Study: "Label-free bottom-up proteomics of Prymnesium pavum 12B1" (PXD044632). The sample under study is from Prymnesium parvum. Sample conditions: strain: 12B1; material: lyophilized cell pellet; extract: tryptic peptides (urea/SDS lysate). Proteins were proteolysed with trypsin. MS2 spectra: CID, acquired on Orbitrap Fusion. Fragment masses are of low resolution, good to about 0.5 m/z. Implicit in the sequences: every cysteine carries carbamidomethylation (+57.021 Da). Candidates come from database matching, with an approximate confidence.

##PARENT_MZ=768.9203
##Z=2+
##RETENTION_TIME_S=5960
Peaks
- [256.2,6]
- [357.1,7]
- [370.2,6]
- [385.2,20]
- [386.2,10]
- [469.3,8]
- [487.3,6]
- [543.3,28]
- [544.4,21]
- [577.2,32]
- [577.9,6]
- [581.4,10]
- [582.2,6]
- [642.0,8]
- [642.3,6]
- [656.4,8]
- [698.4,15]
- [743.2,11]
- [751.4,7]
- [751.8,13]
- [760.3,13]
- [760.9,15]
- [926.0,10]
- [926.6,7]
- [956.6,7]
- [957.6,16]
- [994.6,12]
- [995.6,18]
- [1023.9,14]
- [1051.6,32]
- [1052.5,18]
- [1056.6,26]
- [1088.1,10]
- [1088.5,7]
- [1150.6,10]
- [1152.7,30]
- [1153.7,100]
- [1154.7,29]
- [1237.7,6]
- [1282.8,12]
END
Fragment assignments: 543.3 is y5, 656.4 is y6 +L, 956.6 is y8 +WN, 1152.7 is y10 +PV, 577.2 is y10(2+), 256.2 is b3 +AAI, 385.2 is b4 +E, 581.4 is b6 +PV, 994.6 is b9 +WNL
Candidate peptides:
1. AAIEPVWNLPEVAK (highly likely)
Elemental formula: C72H113N17O20; Backbone bonds with an ion: 5 of 13; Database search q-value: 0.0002; Measured neutral mass: 1535.826 Da